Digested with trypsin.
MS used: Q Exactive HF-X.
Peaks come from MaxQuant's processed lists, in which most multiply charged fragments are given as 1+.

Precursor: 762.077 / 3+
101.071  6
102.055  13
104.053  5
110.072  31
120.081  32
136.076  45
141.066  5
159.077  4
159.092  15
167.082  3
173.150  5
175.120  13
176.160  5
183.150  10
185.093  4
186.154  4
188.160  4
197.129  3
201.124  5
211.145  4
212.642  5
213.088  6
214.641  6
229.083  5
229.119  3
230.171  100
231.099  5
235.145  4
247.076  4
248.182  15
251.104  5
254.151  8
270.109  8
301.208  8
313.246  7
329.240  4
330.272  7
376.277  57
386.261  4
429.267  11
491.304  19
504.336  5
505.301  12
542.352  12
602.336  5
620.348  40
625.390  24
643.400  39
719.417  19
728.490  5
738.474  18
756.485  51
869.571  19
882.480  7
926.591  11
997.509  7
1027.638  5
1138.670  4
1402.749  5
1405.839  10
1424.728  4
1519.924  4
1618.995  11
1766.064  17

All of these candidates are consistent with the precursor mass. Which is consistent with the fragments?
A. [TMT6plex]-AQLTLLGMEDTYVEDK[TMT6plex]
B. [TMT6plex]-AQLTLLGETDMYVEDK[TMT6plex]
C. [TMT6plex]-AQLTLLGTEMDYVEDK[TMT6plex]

C.

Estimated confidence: 99%
Ion assignments: intact tag 230.171, y1 376.277, b5 756.485, Y immonium 136.076, y3 620.348, b4 643.400, b4-H2O 625.390, y4 719.417, b6 869.571, y2 491.304, b5-H2O 738.474, E immonium 102.055, b3 542.352, b7 926.591, b2 429.267, b1 301.208, y5 882.480, y6 997.509, Q immonium 101.071, int TE-H2O 213.088, y3-H2O 602.336, M immonium 104.053, int TE 231.099, int GT-H2O 141.066, b11 1402.749, b8 1027.638, int VE-CO 201.124, a5 728.490, int MD 247.076, int GT 159.077, b9-H2O 1138.670, int VE 229.119